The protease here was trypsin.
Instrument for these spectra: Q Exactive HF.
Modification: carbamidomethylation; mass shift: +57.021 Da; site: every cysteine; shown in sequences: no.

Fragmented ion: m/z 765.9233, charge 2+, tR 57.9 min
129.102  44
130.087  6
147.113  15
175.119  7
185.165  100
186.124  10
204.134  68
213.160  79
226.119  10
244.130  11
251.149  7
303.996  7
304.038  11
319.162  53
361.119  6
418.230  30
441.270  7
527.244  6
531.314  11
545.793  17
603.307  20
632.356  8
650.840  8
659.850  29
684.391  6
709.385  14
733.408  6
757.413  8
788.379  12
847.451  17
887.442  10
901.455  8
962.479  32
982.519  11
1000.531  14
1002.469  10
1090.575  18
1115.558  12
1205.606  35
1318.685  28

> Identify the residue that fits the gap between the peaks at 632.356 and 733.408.
Peak-to-peak difference 101.052; matches threonine (T), residue mass 101.048.

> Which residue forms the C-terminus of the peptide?
Lysine, K.

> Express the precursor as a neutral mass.
First m/z − 1.00728, then × 2: 1529.832 Da.

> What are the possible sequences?
#1 IVIDKDNTTIVDGK [0.99]

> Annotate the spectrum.
185.165 [a2]; 213.160 [b2]; 204.134 [y2]; 319.162 [y3]; 129.102 [y1-H2O]; 1205.606 [y11]; 962.479 [y9]; 418.230 [y4]; 659.850 [y12^2+]; 1318.685 [y12]; 603.307 [y11^2+]; 1090.575 [y10]; 545.793 [y10^2+]; 847.451 [y8]; 147.113 [y1]; 709.385 [y13^2+]; 1000.531 [b9]; 531.314 [y5]; 244.130 [int(DK)]; 982.519 [b9-H2O]; 186.124 [y2-H2O]; 632.356 [y6]; 757.413 [precursor-NH3^2+]; 650.840 [y12-H2O^2+]; 441.270 [b4]; 684.391 [b6]; 130.087 [y1-NH3]; 733.408 [y7]

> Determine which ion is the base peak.
The ion a2 accounts for m/z 185.165: the first 2 residues (IV), charge 1+, minus CO.